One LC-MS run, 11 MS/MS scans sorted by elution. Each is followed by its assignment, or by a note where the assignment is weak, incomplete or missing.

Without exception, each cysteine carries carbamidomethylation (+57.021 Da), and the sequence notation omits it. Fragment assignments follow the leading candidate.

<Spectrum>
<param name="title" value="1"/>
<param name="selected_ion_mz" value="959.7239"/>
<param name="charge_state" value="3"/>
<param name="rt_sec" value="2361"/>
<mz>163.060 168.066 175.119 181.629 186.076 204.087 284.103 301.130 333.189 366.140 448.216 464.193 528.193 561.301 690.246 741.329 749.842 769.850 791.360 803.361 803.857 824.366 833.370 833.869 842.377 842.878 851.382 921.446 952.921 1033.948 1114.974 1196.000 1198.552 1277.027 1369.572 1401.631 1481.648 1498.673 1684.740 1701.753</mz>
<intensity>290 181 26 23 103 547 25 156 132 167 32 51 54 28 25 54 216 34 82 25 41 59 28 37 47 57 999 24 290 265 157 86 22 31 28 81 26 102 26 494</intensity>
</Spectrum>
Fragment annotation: ox HexNAc-2H2O = 168.066, y1 = 175.119, ox HexNAc-H2O = 186.076, ox HexNAc = 204.087, b2 = 301.130, y3 = 333.189, ox HexHexNAc = 366.140, y4 = 448.216, b3 = 464.193, ox Hex2HexNAc = 528.193, y5 = 561.301, Y0^2 = 749.842, Y1^2 = 851.382, y8 = 921.446, Y2^2 = 952.921, Y3^2 = 1033.948, Y4^2 = 1114.974, Y5^2 = 1196.000, y10 = 1198.552, Y0 = 1498.673, Y1 = 1701.753
Candidate: YHYN(HexNAc2Hex6)CSLLDGTR
Estimated confidence: 90%
Calculated monoisotopic mass: 2876.1428 Da

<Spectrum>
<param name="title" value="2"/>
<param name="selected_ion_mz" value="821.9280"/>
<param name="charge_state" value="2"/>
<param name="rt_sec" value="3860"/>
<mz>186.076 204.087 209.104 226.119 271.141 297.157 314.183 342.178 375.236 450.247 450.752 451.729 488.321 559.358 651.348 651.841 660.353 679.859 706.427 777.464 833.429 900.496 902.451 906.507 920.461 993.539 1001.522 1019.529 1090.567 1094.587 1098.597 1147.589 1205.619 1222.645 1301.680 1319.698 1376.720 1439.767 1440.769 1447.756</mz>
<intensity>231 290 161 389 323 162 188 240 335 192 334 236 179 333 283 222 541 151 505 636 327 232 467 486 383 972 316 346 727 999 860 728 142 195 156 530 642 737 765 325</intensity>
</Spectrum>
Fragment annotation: none made
Candidate: no confident match

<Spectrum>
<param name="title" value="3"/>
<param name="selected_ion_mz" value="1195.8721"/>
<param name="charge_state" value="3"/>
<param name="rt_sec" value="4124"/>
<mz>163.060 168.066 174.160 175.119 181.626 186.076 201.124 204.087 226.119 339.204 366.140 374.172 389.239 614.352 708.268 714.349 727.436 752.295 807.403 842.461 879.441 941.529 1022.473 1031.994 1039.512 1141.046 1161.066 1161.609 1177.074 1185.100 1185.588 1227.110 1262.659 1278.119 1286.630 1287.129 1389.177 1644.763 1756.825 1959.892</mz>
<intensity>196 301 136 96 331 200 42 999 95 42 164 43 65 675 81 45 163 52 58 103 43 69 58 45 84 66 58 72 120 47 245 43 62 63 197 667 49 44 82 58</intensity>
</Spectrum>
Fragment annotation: ox HexNAc-2H2O = 168.066, ox HexNAc-H2O = 186.076, ox HexNAc = 204.087, internal PQ = 226.119, internal IPQ = 339.204, ox HexHexNAc = 366.140, internal PEF = 374.172, y3 = 389.239, y5 = 614.352, y6 = 727.436, b7 = 807.403, y7 = 842.461, y8 = 941.529, y19^2 = 1039.512, y10 = 1161.609, Y0^2 = 1185.100, y11 = 1262.659, Y1^2 = 1286.630
Candidate: YKPEFAAAN(HexNAc2Hex5)DTGYVDIPQLEK
Estimated confidence: 90%
Calculated monoisotopic mass: 3584.5816 Da

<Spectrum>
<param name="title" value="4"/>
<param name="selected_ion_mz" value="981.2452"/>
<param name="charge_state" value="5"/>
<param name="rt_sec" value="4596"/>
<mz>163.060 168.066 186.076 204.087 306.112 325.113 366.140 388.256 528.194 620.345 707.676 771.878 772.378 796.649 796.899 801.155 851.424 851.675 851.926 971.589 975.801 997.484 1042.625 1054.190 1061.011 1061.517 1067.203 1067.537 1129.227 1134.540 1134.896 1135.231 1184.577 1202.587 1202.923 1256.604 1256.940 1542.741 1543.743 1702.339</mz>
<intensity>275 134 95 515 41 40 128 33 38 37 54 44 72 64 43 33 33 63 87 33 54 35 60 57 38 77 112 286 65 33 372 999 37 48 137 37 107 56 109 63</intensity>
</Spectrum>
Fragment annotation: none made
Candidate: no confident match

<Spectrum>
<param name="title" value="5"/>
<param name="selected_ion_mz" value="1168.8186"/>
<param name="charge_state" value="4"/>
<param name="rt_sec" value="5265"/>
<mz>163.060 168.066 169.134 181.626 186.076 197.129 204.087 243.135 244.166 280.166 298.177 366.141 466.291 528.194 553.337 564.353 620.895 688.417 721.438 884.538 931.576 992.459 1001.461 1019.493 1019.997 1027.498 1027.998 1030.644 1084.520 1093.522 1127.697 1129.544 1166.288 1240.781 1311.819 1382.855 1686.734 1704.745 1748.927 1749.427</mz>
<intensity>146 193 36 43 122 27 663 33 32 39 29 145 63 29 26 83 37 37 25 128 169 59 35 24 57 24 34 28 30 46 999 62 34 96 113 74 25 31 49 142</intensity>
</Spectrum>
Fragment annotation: none made
Candidate: no reliable match

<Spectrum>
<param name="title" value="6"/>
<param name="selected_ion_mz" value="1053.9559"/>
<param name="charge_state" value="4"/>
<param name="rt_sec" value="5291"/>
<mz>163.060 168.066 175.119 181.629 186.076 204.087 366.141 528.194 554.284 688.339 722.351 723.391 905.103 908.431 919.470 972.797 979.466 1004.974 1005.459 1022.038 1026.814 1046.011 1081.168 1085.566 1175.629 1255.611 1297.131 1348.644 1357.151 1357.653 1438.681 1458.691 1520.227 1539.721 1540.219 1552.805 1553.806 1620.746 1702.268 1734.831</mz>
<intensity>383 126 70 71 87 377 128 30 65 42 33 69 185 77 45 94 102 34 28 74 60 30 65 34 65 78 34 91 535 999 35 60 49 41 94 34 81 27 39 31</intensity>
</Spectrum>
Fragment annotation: none made
Candidate: unassigned

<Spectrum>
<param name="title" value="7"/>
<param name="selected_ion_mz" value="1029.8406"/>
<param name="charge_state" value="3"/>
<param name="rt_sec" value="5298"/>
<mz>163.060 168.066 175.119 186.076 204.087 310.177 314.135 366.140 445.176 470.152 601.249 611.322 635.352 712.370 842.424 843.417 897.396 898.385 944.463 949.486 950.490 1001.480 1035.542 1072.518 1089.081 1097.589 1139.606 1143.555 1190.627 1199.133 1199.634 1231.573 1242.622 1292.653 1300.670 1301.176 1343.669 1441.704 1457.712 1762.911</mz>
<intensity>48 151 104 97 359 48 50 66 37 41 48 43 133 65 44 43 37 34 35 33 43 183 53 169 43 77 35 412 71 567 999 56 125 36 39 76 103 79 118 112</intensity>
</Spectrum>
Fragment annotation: none made
Candidate: no peptide assigned

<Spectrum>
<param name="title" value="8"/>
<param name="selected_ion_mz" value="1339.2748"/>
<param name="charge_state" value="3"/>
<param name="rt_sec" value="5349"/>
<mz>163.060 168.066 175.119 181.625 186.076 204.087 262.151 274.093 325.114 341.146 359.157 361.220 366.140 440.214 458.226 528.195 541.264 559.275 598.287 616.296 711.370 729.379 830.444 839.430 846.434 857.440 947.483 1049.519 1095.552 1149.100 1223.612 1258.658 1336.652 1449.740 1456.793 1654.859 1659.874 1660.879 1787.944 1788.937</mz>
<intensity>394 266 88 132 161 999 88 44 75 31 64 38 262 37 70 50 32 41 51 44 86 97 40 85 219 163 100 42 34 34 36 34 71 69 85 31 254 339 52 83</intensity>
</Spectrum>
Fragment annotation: none made
Candidate: unassigned

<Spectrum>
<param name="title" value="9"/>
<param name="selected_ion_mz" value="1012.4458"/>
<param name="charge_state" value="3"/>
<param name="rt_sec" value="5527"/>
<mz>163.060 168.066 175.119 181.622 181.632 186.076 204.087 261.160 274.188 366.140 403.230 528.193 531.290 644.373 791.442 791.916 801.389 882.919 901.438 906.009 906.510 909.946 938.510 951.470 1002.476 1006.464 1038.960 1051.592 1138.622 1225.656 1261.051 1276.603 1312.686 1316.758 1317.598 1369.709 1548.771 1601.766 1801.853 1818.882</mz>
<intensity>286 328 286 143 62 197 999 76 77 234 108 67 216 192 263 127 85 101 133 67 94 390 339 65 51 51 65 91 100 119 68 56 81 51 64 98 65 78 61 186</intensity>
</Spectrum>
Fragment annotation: none made
Candidate: unknown

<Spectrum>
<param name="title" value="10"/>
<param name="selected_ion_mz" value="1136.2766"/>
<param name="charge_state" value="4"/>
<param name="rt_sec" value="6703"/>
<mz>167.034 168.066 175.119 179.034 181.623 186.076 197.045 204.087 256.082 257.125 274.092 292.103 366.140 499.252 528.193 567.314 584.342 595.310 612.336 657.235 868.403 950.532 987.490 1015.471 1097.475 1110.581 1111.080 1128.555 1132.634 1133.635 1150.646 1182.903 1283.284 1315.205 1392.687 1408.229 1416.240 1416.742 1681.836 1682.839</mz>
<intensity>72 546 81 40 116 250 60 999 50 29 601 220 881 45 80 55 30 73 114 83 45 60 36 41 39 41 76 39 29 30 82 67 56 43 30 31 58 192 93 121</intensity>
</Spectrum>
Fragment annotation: none made
Candidate: not identified

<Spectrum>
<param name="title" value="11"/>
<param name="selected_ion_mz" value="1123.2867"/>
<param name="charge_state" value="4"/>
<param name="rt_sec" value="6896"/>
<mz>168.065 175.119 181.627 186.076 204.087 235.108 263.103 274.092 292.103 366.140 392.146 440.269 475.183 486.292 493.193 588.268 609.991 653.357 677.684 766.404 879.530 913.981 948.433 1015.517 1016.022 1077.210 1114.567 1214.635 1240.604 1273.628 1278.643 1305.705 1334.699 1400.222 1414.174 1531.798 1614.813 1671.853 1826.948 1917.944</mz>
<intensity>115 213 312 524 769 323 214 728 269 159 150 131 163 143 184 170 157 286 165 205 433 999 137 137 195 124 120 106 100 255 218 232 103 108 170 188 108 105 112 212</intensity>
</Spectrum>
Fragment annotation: none made
Candidate: unassigned

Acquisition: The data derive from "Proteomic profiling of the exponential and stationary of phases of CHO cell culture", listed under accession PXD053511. This sample is of Cricetulus griseus origin. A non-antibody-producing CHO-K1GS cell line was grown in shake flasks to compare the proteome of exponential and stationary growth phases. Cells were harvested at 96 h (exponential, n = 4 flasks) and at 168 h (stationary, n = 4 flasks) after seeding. Experimental condition: strain: CHO-K1GS (non-antibody producing); material: cell pellet; medium: CD FortiCHO with 4 mM L-glutamine; treatment: cycloheximide before harvest; dose: 100 µg/ml for 5 min; time: 96 h (exponential phase). Enzymatic digestion was performed using trypsin. Recorded with HCD fragmentation (instrument: Orbitrap Eclipse).